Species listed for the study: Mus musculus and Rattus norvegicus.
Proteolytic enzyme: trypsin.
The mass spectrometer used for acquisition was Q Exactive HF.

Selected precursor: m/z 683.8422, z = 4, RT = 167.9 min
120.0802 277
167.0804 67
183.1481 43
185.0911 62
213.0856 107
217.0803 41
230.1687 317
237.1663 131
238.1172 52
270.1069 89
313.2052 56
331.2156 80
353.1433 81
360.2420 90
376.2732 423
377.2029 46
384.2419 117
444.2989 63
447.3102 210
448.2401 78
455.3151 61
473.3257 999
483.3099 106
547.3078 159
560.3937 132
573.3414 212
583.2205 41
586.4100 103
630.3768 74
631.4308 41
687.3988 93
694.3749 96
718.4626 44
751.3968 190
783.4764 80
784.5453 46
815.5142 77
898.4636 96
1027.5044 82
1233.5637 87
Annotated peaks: y2 = 473.3257; y1 = 376.2732; tag ion = 230.1687; Imm-F = 120.0802; b5 = 751.3968; b3 = 547.3078; y2++ = 237.1663; b2-CH4SO = 384.2419; internal-PD = 213.0856; b3-CH4SO = 483.3099; y3 = 586.4100; b4 = 694.3749; b6 = 898.4636; b5-CH4SO = 687.3988; internal-GPD = 270.1069; b7 = 1027.5044; b2 = 448.2401; b4-CH4SO = 630.3768; internal-PD-CO = 185.0911; y2-H2O = 455.3151; b1 = 377.2029; internal-SE = 217.0803
Ranked matches:
* [+229.1629]-M[+15.9949]AVFGFEM[+15.9949]SEDTGPDGTLLPK[+229.1629] | near certain
Modified residues: a TMT 6/10/11-plex tag on the N-terminus, oxidation on M1, oxidation on M8 and a TMT 6/10/11-plex tag on K21; Error: -3.4 ppm; Explained intensity: 71%; Cleavages seen: 10 of 20; From protein: Major vault protein (Mvp, Q62667); Measured neutral mass: 2731.340 Da; Order taken from the database: M8-L18